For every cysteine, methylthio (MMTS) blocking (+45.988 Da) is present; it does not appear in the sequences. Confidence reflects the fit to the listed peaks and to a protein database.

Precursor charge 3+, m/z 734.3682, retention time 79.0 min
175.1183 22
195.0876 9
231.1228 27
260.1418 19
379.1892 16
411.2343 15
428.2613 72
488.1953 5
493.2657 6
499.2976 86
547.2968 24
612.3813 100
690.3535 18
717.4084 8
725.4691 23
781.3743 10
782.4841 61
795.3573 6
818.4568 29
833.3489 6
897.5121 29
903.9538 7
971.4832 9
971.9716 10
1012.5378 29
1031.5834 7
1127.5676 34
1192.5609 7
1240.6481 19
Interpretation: MKHGTYDKLDDDGLIAPGVR
How sure: 90%
Modified residues: none
Molecular formula: C95H153N27O31S
Calculated mass: 2200.0947 Da
Mass error: -5.4 ppm
Intensity explained: 77%
Bond coverage: 11 of 19
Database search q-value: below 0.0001
Source protein: DNA-directed RNA polymerase II subunit RPB2 (RPB2, P08518)
Organism: Saccharomyces cerevisiae
Neutral mass: 2200.083 Da
Peak labels: y1 (175.1183); internal-HG (195.0876); b2 (260.1418); b3-H2O (379.1892); y4-NH3 (411.2343); y4 (428.2613); y5 (499.2976); y6 (612.3813); y7 (725.4691); y8 (782.4841); b14^2 (795.3573); y9 (897.5121); y18^2 (971.4832); y10 (1012.5378); y11 (1127.5676); y12 (1240.6481)

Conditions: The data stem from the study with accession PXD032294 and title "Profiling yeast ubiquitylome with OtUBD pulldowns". Source species: Saccharomyces cerevisiae. The sample: material: whole cell lysate, affinity pulldown eluate; medium: YPD; time: mid-exponential phase. Enzyme used for proteolysis: trypsin. Acquisition instrument: Q Exactive.